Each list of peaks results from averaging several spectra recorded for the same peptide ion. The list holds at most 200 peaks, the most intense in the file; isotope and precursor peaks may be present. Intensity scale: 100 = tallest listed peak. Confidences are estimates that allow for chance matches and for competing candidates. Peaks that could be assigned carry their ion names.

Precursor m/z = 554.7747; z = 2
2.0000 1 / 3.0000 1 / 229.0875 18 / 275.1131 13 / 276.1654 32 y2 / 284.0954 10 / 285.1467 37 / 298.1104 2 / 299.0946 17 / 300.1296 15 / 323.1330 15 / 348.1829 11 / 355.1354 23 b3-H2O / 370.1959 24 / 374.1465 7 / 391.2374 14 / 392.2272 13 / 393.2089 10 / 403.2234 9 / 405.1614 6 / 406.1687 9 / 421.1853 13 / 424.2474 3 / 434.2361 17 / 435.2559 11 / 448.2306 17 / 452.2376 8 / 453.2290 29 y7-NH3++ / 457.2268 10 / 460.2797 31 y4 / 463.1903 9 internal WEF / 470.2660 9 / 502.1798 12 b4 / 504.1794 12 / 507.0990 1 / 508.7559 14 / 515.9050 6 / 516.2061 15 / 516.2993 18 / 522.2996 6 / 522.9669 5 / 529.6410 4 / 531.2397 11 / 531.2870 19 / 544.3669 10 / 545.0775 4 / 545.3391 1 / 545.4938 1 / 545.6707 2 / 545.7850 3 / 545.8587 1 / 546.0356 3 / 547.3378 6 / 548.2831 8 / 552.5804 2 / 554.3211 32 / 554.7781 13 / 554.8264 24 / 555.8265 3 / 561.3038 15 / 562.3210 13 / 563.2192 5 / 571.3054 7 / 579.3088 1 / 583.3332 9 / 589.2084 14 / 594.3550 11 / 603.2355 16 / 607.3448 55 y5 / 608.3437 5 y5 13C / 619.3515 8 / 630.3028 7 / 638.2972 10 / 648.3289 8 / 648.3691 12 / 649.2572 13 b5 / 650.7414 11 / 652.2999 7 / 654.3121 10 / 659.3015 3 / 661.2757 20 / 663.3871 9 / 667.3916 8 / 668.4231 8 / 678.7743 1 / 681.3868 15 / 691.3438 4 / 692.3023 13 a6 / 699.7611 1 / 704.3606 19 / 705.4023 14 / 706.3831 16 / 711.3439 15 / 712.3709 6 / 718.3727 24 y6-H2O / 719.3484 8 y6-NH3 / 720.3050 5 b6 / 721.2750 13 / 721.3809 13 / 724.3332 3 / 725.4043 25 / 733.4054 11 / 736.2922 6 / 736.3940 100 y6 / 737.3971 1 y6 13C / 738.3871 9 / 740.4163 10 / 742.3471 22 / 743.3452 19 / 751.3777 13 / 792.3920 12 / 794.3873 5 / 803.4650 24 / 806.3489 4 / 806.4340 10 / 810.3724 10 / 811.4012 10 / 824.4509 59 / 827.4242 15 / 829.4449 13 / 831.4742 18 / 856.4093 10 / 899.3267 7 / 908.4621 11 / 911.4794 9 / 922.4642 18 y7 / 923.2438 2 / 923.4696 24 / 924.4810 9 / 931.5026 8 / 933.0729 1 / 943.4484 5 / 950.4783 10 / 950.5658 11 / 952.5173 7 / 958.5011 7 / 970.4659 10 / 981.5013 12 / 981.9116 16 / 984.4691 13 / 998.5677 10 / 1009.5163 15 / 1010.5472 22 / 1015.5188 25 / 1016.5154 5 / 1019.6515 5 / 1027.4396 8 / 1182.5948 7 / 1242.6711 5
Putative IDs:
1) N[Deamidated]AWEFAITR (prob. 99%)
Explained intensity: 21%

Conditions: The specimen is from Zea mays. Fragment ions were generated by CID.